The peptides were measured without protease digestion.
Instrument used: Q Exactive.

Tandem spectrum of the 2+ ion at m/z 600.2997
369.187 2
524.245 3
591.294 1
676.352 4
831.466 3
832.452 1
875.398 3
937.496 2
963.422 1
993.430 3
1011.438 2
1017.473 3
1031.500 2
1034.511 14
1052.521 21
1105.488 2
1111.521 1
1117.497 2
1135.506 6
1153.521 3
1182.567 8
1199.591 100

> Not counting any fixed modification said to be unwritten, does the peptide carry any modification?
None to report.

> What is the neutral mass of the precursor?
1198.585 Da = 2 × (m/z − 1.00728).

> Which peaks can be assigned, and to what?
y4 = 524.245, y7 = 875.398, y8 = 1031.500, b6 = 676.352, b7 = 832.452, b9 = 1034.511, y9-NH3 = 1111.521, precursor-H2O(2+) = 591.294, precursor = 1199.591

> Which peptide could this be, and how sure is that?
APRHVDRSDF (99%)

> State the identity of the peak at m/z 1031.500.
m/z 1031.500 is y8: the last 8 residues (RHVDRSDF), charge 1+.